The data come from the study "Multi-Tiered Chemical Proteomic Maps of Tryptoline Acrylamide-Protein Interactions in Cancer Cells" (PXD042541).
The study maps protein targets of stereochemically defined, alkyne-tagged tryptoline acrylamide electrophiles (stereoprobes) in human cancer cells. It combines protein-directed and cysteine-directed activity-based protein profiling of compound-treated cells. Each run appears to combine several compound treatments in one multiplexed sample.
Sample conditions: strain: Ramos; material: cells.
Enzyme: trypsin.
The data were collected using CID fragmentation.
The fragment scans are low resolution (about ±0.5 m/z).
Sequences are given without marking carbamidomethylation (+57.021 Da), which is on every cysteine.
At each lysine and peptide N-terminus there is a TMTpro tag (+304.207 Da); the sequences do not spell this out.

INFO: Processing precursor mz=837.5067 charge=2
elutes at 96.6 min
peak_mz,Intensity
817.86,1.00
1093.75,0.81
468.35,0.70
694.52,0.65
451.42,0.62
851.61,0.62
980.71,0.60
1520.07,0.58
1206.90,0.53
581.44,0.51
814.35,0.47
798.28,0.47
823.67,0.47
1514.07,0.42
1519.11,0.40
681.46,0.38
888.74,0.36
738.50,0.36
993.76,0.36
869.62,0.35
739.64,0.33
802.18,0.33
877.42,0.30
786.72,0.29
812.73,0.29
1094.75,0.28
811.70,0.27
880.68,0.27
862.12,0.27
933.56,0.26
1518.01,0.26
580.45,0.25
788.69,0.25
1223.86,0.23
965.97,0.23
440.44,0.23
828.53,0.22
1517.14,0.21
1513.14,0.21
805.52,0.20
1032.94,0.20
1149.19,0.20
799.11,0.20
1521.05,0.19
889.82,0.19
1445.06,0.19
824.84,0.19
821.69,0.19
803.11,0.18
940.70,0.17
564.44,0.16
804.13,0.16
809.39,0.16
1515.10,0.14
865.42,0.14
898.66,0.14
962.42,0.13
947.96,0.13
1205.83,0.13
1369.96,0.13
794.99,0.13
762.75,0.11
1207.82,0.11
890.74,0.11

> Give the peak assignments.
1093.75: y7
468.35: b1
694.52: b3
451.42: y1
851.61: y5
980.71: y6
1206.90: y8
581.44: b2
823.67: b4
681.46: y3
993.76: b6
1094.75: b7
880.68: b5
580.45: y2
1223.86: b8
440.44: a1
828.53: prec-H2O 2+
805.52: b4-H2O
824.84: b4 isotope
564.44: b2-NH3
1205.83: b8-H2O
1207.82: y8 isotope

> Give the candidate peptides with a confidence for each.
YIIEGLTEK (99%)

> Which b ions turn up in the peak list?
b1, b2, b3, b4, b5, b6, b7 and b8.